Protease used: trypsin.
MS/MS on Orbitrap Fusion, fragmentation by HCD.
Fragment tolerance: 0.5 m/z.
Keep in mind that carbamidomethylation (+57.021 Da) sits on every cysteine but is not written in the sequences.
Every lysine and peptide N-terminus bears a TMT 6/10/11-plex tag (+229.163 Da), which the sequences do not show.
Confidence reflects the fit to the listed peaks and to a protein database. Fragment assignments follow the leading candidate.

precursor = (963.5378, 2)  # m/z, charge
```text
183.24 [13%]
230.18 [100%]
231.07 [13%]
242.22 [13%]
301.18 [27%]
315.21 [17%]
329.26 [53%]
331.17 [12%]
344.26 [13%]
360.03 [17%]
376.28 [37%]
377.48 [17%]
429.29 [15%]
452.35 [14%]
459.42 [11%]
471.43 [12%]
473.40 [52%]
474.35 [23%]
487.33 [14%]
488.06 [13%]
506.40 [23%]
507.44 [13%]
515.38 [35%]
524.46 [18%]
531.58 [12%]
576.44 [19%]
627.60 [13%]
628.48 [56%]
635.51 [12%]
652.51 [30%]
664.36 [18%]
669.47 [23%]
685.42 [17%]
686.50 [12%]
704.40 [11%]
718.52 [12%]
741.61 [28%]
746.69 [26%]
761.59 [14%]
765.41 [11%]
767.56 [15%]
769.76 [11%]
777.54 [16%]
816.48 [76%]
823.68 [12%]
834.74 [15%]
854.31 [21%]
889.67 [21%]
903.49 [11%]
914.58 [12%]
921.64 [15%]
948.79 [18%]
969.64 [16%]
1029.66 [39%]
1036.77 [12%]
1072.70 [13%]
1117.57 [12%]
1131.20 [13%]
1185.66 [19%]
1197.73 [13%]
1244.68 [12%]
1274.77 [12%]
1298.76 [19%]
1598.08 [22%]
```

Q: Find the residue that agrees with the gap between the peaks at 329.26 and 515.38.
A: For a gap of 186.12, the match is tryptophan (W), with residue mass 186.08.

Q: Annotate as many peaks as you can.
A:
b1	329.26
y1	376.28
a2	487.33
b2	515.38
b3	628.48
y3-NH3	635.51
y3	652.51
b4	741.61
y4	767.56
y6	969.64
b7	1072.70
y8	1185.66
b9	1274.77
y9	1298.76

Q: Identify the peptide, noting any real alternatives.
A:
- VWILTDDSDIYK - confident, 99%

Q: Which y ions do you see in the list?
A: y1, y3, y4, y6, y8 and y9.

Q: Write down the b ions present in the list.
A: b1, b2, b3, b4, b7 and b9.

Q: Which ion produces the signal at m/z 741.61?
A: m/z 741.61, ion b4, the first 4 residues (VWIL), charge 1+.

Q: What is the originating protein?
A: WD repeat-containing protein 75 (WDR75, Q8IWA0), residues 472 to 483.